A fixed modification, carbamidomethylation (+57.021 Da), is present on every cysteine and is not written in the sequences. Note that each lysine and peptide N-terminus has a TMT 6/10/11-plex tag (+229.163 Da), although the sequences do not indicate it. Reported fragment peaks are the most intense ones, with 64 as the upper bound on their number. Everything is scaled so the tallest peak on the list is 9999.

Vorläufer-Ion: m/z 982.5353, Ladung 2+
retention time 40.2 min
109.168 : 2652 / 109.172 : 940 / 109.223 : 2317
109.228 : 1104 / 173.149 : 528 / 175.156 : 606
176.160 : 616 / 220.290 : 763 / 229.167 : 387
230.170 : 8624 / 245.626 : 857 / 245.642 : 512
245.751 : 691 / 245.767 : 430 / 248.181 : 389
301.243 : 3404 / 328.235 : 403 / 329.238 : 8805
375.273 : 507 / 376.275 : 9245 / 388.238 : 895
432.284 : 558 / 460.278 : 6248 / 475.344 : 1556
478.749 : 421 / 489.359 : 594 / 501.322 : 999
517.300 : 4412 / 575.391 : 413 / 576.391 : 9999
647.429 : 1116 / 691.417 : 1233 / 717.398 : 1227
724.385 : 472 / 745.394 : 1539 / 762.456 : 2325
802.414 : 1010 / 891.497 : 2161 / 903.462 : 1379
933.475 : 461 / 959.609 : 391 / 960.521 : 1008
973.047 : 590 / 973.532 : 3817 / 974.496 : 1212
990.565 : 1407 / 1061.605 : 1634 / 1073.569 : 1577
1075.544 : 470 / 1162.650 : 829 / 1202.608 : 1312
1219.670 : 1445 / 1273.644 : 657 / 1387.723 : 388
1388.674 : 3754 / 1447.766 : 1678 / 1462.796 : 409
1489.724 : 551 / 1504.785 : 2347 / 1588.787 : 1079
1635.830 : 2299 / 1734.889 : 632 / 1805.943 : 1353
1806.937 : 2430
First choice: VMGPMGTAVEADTVK
Reliability: 99%
Alternatives: n/a
Mods: only the fixed ones
Chemical formula: C79[13C]8H148N18[15N]2O26S2
Calculated mass: 1963.0524 Da
Mass error: +1.8 ppm
Share of listed intensity explained: 77%
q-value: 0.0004
Source protein: Thiamine-binding protein (DQK91_14970, A0A6P1ZE65)
Residues: 37-51
Organism: Oceanidesulfovibrio marinus
Neutral mass: 1963.056 Da
Order not shown by the fragments: P4-M5
Peak labels: {"230.17": "tag ion", "301.24": "a1", "329.24": "b1", "376.28": "y1", "432.28": "a2", "460.28": "b2", "475.34": "y2", "517.30": "b3", "576.39": "y3", "691.42": "y4", "717.40": "a5", "724.39": "y12^2", "745.39": "b5", "762.46": "y5", "802.41": "b6", "891.50": "y6", "903.46": "b7", "973.53": "prec-18^2", "974.50": "b8", "990.57": "y7", "1061.61": "y8", "1073.57": "b9", "1162.65": "y9", "1202.61": "b10", "1219.67": "y10", "1273.64": "b11", "1388.67": "b12", "1447.77": "y12", "1489.72": "b13", "1504.79": "y13", "1588.79": "b14", "1635.83": "y14"}

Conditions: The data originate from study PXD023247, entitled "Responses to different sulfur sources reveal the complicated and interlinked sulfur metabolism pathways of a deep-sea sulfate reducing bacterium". The sample derives from Oceanidesulfovibrio marinus. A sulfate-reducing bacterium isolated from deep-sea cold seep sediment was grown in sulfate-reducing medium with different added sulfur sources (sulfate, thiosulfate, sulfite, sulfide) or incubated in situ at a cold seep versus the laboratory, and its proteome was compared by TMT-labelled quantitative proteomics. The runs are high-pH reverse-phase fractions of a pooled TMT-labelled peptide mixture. Conditions of this sample: run type: fraction series; strain: CS1; material: cells. Protease used: trypsin. Which instrument and fragmentation? Q Exactive Plus and HCD.